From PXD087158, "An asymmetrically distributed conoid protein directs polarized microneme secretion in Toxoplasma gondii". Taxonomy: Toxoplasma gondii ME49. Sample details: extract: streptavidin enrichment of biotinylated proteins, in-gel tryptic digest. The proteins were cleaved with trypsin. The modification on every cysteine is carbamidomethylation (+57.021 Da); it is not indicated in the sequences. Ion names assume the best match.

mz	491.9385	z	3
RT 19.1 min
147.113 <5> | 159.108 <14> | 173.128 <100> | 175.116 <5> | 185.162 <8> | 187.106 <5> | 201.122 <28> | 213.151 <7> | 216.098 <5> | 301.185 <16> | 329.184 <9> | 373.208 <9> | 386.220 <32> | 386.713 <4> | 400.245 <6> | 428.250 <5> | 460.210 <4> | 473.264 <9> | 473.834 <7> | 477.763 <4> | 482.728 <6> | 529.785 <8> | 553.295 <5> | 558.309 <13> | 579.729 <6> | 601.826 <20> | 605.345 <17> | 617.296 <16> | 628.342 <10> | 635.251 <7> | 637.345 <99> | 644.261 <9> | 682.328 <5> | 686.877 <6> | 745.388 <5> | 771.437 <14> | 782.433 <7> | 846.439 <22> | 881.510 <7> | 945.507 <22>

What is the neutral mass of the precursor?
A neutral mass of 1472.794 Da follows from (m/z − 1.00728) × 3.

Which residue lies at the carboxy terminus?
K, that is, lysine.

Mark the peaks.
[(147.113, "y1"), (173.128, "a2"), (187.106, "y3^2+"), (201.122, "b2"), (216.098, "int(ASG)"), (329.184, "int(ASGI)"), (373.208, "y3"), (553.295, "y5-CH4SO"), (558.309, "y10^2+"), (601.826, "y11^2+"), (605.345, "y12-CH4SO^2+"), (617.296, "y5"), (628.342, "y12-H2O^2+"), (637.345, "y12^2+"), (686.877, "y13^2+"), (745.388, "y6"), (846.439, "y7"), (881.510, "y8-CH4SO"), (945.507, "y8")]

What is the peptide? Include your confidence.
* TVASGIVTKPM(+15.99)PEK, 0.99

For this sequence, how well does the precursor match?
The m/z should be 491.9376 in theory, so the error is +1.9 ppm.

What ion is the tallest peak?
What appears at m/z 173.128 is a2, namely the first 2 residues (TV), charge 1+, minus CO.